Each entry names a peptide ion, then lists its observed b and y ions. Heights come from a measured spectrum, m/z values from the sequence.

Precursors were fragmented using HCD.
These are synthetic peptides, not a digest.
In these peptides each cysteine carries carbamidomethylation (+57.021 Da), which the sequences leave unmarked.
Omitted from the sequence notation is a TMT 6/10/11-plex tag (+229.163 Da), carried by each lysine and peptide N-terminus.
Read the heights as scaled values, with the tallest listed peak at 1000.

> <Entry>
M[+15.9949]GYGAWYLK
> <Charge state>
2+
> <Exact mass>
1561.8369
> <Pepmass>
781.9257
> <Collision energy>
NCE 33
m/z	height	label
376.276	1000	y1+
377.206	286	b1+
489.360	571	y2+
597.290	143	b3+
652.423	571	y3+
725.349	143	b5+
838.502	428	y4+
966.561	286	y6+
1186.646	286	y8+

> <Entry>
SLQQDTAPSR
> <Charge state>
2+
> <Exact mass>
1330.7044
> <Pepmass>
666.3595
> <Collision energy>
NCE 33
m/z	height	label
175.119	150	y1+
317.202	120	b1+
359.204	130	y3+
430.241	50	y4+
430.286	80	b2+
531.289	1000	y5+
558.345	120	b3+
646.315	40	y6+
686.403	70	b4+
774.374	60	y7+
801.430	780	b5+
902.478	150	b6+
973.515	250	b7+
1015.517	70	y9+
1070.568	20	b8+
1157.600	60	b9+

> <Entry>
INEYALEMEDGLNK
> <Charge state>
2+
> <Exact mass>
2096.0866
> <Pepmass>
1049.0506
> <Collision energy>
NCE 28
m/z	height	label
343.254	500	b1+
376.276	333	y1+
490.319	333	y2+
586.340	333	b3+
660.424	1000	y4+
749.403	333	b4+
775.451	167	y5+
820.440	333	b5+
933.524	167	b6+
1035.534	167	y7+
1062.567	167	b7+

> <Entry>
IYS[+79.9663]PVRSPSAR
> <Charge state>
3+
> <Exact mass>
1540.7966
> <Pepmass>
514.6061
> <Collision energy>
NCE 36
m/z	height	label
175.119	270	y1+
215.624	20	y4++
246.156	10	y2+
333.188	10	y3+
337.191	120	y6++
343.254	110	b1+
386.725	20	y7++
430.241	160	y4+
435.251	1000	y8++
506.318	60	b2+
513.273	40	b6++
517.273	230	y5+
684.350	20	b10++